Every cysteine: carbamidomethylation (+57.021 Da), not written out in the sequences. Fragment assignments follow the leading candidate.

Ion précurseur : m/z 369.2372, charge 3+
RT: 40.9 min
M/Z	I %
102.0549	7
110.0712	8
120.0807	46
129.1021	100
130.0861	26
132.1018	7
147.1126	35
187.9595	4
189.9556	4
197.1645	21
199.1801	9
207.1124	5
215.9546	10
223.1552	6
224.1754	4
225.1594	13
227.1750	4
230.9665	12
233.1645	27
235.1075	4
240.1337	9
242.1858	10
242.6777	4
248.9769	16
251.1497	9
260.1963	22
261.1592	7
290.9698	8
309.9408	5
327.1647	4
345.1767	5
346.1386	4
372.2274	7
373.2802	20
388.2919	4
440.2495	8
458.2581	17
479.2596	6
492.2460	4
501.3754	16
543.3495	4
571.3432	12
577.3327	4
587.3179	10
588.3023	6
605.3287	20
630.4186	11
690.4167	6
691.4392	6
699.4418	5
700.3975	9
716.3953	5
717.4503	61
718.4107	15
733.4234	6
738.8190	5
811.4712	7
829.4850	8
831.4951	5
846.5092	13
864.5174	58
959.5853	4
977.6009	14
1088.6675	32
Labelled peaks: 129.1021: y1-H2O; 717.4503: y6; 864.5174: y7; 120.0807: Imm-F; 147.1126: y1; 233.1645: internal LF-CO; 130.0861: y1-NH3; 260.1963: y2; 605.3287: b5; 373.2802: y3; 458.2581: internal SEKL; 501.3754: y4; 977.6009: y8; 225.1594: b2-NH3; 846.5092: b7; 630.4186: y5; 587.3179: b5-H2O; 242.1858: b2; 199.1801: internal LL-CO; 829.4850: b7-NH3; 372.2274: b3-NH3; 102.0549: Imm-E; 261.1592: internal LF; 733.4234: b6; 588.3023: b5-NH3; 207.1124: internal FS-CO; 345.1767: internal SEK; 699.4418: y6-H2O; 716.3953: b6-NH3; 492.2460: internal FSEK; 235.1075: internal FS; 577.3327: a5; 227.1750: internal LL; 224.1754: b2-H2O; 242.6777: y4-NH3^2; 959.5853: b8; 327.1647: internal SEK-H2O
Shortlist:
1. KLFSEKLLK [99%]
Chemical formula: C53H92N12O13 | Theoretical neutral mass: 1104.6907 Da | Matched intensity: 72% | Cleavages seen: 8 of 8 | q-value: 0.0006 | Protein match: Peroxisomal acyl-coenzyme A oxidase 1 (ACOX1, Q15067) | Taxon: Homo sapiens

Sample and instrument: Derived from Homo sapiens. Which protease was used? None; the peptides were measured undigested. Instrument for these spectra: Orbitrap Fusion Lumos.